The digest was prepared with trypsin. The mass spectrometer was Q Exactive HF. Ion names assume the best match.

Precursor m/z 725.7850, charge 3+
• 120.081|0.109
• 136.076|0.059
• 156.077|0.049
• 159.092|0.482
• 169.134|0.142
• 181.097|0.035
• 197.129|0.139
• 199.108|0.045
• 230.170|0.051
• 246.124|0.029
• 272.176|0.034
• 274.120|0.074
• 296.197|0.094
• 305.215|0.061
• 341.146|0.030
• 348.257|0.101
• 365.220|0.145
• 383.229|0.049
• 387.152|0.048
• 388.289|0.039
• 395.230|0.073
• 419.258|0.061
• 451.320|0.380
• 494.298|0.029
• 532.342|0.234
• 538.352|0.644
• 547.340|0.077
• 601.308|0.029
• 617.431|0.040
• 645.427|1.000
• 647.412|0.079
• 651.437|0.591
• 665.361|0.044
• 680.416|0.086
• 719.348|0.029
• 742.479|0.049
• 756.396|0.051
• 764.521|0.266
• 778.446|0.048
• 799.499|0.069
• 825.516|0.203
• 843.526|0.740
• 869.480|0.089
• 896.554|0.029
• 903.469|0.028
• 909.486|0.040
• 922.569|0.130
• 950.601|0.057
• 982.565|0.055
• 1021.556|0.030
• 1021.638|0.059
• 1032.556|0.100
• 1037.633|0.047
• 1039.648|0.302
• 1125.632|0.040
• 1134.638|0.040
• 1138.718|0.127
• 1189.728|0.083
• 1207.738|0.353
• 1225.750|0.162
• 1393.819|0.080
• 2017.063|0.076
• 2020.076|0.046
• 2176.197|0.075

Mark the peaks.
  159.092 Imm-W
  169.134 internal-PV-CO
  181.097 internal-PT-H2O
  197.129 internal-PV
  199.108 internal-PT
  246.124 internal-SW-CO
  274.120 internal-SW
  296.197 internal-PVV
  305.215 cleaved tag
  383.229 internal-PVVS
  395.230 internal-PTPV
  419.258 b(1)
  451.320 y(1)
  494.298 internal-PTPVV
  532.342 b(2)
  538.352 y(2)
  617.431 a(3)
  645.427 b(3)
  651.437 y(3)
  742.479 b(4)
  764.521 y(4)
  825.516 b(5)-H2O
  843.526 b(5)
  922.569 b(6)-H2O
  950.601 y(5)
  1021.638 b(7)-H2O
  1037.633 y(6)
  1039.648 b(7)
  1138.718 b(8)
  1207.738 b(9)-H2O
  1225.750 b(9)
  1393.819 b(10)-H2O

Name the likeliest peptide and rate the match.
- [+304.2071]-NLLPTPVVSWLISK[+304.2071] [99%]

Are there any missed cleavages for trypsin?
None were missed.

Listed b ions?
b1, b2, b3, b4, b5, b7, b8 and b9.

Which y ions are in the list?
y1, y2, y3, y4, y5 and y6.